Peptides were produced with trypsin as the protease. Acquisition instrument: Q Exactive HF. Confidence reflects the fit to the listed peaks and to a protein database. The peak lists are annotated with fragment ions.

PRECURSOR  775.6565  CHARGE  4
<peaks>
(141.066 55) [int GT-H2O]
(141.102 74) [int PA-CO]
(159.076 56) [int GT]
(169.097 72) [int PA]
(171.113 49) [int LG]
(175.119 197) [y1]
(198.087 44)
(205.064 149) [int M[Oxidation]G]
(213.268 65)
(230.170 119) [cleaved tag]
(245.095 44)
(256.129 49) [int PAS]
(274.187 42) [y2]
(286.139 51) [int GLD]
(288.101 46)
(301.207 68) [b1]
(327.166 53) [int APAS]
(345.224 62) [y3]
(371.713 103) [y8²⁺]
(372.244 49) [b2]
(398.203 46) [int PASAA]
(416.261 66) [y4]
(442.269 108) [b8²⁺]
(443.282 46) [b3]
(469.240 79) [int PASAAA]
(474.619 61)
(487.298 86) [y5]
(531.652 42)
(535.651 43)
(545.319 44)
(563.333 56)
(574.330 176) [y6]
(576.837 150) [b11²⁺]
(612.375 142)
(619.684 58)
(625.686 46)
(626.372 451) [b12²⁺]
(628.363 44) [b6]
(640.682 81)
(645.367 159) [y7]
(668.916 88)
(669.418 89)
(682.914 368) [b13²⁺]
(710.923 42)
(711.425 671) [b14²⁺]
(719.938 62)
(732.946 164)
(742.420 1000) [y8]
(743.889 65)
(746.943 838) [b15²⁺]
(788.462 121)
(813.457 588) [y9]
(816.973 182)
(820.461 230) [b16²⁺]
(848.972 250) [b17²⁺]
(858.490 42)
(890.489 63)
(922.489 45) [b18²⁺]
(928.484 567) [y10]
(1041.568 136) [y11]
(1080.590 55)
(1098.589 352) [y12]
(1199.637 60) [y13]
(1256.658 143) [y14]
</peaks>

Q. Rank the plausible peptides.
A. [TMT6plex]-AAAGAGVRPATVLGAM[Oxidation]GM[Oxidation]GTGLDAPASAAAVR 99%

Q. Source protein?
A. NADP-dependent oxidoreductase domain-containing protein (A0A5F5PU71), residues 10 to 41.

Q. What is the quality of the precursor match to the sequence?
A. Taking 775.6615 as the calculated m/z, the error equals -6.4 ppm.

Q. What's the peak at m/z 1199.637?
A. The ion y13 accounts for m/z 1199.637: the last 13 residues (TGLDAPASAAAVR), charge 1+.